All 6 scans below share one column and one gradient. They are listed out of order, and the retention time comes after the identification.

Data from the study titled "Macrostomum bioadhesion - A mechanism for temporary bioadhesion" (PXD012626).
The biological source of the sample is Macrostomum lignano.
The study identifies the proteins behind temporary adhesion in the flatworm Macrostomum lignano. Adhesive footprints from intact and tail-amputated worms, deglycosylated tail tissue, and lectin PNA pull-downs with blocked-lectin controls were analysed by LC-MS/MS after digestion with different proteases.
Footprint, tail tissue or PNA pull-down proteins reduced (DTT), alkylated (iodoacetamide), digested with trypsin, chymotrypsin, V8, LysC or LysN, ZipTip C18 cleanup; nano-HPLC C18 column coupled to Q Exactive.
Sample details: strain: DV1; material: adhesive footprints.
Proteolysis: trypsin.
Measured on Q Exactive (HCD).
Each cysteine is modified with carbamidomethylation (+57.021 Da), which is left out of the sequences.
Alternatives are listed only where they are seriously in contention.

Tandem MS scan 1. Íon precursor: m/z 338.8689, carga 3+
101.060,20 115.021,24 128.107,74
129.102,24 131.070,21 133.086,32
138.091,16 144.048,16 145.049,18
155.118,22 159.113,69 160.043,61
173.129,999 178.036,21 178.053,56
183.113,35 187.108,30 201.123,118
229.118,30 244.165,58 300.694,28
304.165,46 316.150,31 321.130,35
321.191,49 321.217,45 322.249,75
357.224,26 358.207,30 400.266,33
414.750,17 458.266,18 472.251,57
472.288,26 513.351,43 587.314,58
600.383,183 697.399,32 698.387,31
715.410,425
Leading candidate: VSIDSLRPK (99%)
Peak assignments:
- 244.165: y2
- 400.266: y3
- 513.351: y4
- 600.383: y5
- 300.694: y5 2+
- 715.410: y6
- 358.207: y6 2+
- 414.750: y7 2+
- 458.266: y8 2+
- 187.108: b2
- 129.102: y1-H2O
- 697.399: y6-H2O
- 698.387: y6-NH3
- 159.113: a2
- 316.150: int(SID)
- 357.224: int(SLR)
- 472.251: int(DSLR)
Recorded at 26.6 min

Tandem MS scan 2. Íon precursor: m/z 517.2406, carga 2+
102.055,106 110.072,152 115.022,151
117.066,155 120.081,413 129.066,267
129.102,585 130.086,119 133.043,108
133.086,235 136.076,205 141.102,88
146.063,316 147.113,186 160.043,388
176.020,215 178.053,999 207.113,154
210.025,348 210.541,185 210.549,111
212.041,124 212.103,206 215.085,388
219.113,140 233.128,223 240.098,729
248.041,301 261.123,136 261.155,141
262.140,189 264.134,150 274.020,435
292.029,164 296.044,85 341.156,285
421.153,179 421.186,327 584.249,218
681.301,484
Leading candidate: (-17.03)-QQLPYCNK (99%)
Peak assignments:
- 147.113: y1
- 261.155: y2
- 421.186: y3
- 584.249: y4
- 681.301: y5
- 341.156: y5 2+
- 240.098: b2
- 129.102: y1-H2O
- 130.086: y1-NH3
- 212.103: a2
- 421.153: int(PYC)
- 133.043: immonium C(cam)
- 136.076: immonium Y
Recorded at 27.4 min

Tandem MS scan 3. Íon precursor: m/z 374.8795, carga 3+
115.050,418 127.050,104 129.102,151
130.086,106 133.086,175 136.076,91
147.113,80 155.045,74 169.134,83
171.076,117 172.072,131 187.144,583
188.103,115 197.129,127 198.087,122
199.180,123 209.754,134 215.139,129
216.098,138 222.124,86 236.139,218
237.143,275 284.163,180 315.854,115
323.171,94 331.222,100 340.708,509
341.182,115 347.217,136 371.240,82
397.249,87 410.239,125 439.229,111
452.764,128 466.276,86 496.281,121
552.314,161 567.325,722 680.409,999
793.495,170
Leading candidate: GGNTIITRYK (99%)
Peak assignments:
- 147.113: y1
- 466.276: y3
- 567.325: y4
- 284.163: y4 2+
- 680.409: y5
- 340.708: y5 2+
- 793.495: y6
- 397.249: y6 2+
- 115.050: b2
- 129.102: y1-H2O
- 130.086: y1-NH3
- 496.281: y8-NH3 2+
- 172.072: int(GN)
- 187.144: int(TI-CO)
- 188.103: int(NT-CO)
- 197.129: int(TI-H2O)
- 198.087: int(NT-H2O)
- 215.139: int(TI)
- 216.098: int(NT)
- 371.240: int(ITR)
- 136.076: immonium Y
Recorded at 22.9 min

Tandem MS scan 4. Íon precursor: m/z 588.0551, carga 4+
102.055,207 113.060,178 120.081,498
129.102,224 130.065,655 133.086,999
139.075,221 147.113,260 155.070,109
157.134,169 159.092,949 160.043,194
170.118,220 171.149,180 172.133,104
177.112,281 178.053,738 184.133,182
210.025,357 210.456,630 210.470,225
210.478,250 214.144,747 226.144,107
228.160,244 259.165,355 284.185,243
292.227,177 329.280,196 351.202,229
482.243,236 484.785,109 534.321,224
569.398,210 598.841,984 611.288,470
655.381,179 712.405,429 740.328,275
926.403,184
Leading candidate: IRDLLSRNVEINWEEMGFK (99%)
Peak assignments:
- 147.113: y1
- 351.202: y3
- 482.243: y4
- 611.288: y5
- 740.328: y6
- 926.403: y7
- 484.785: b8 2+
- 534.321: b9 2+
- 598.841: b10 2+
- 655.381: b11 2+
- 712.405: b12 2+
- 129.102: y1-H2O
- 102.055: immonium E
- 120.081: immonium F
- 159.092: immonium W
Recorded at 41.3 min

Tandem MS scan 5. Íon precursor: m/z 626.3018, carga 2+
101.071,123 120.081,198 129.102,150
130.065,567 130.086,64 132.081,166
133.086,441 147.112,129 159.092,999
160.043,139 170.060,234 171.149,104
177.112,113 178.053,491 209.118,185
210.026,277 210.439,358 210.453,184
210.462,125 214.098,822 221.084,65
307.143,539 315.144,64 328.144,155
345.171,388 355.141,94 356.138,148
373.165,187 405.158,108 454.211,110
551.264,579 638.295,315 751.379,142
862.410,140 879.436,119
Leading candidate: WWQISPFCK (99%)
Peak assignments:
- 147.112: y1
- 307.143: y2
- 454.211: y3
- 551.264: y4
- 638.295: y5
- 751.379: y6
- 879.436: y7
- 373.165: b2
- 129.102: y1-H2O
- 130.086: y1-NH3
- 862.410: y7-NH3
- 345.171: a2
- 315.144: int(WQ)
- 405.158: int(PFC)
- 101.071: immonium Q
- 120.081: immonium F
- 159.092: immonium W
Recorded at 41.5 min

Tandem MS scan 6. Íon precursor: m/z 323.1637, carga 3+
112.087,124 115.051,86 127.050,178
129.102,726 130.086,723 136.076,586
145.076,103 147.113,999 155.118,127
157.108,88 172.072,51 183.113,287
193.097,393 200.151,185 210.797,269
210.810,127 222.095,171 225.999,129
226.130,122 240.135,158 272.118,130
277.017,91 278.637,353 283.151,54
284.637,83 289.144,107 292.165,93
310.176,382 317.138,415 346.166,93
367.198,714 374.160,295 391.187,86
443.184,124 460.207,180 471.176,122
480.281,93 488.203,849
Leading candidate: RCGNLGYK (99%)
Peak assignments:
- 147.113: y1
- 310.176: y2
- 367.198: y3
- 480.281: y4
- 317.138: b2
- 374.160: b3
- 488.203: b4
- 129.102: y1-H2O
- 130.086: y1-NH3
- 292.165: y2-H2O
- 471.176: b4-NH3
- 289.144: a2
- 346.166: a3
- 460.207: a4
- 172.072: int(GN)
- 112.087: immonium R-NH3
- 136.076: immonium Y
Recorded at 16.7 min